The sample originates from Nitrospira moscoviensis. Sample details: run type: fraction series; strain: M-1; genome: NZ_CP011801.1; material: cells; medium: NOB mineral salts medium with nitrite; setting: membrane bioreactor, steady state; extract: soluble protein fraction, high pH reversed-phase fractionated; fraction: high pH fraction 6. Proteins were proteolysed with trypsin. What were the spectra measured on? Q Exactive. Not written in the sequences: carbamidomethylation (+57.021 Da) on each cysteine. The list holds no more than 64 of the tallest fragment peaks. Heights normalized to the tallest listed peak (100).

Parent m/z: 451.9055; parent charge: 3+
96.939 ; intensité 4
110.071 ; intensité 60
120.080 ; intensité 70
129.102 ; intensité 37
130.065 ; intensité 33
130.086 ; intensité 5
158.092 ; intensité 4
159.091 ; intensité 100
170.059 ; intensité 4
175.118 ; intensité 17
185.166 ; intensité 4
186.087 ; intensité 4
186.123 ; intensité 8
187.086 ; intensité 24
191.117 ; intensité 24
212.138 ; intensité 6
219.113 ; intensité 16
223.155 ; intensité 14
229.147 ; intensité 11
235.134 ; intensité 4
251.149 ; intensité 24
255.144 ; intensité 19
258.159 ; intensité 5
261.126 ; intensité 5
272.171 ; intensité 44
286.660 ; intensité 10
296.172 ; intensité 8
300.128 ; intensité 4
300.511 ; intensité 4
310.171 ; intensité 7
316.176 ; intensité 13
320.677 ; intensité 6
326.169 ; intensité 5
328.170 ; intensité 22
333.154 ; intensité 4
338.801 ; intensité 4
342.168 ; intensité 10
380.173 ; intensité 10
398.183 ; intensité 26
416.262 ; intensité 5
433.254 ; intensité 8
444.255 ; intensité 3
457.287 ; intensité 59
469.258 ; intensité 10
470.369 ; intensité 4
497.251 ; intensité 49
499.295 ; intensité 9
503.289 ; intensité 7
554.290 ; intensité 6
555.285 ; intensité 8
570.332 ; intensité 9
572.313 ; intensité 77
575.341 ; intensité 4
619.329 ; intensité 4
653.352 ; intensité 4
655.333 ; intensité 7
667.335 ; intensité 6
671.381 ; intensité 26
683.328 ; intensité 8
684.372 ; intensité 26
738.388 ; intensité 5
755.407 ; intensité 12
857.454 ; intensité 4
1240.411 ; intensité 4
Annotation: imm(H) 110.071, y1-NH3 158.092, imm(W) 159.091, y1 175.118, internal GK 186.123, a2 223.155, y4^2+ 229.147, b2 251.149, y2-NH3 255.144, internal LM[Oxidation] 261.126, y2 272.171, y5^2+ 286.660, b5^2+ 342.168, b3-H2O 380.173, b3 398.183, b4-CH4SO 433.254, y4 457.287, a4 469.258, b4 497.251, y5-NH3 555.285, y5 572.313, b5-CH4SO 619.329, a5 655.333, y6 671.381, b5 683.328, y7 857.454
Ranking:
1. HLM[Oxidation]VWVN[Deamidated]GKPR	confident, 99%
Elemental formula: C61H96N18O15S
Monoisotopic mass: 1352.7023 Da
Precursor error: -5.6 ppm
Backbone bonds with an ion: 8 of 10
Organism: Nitrospira moscoviensis
Residues the ladder does not order: H1-L2, G8-K9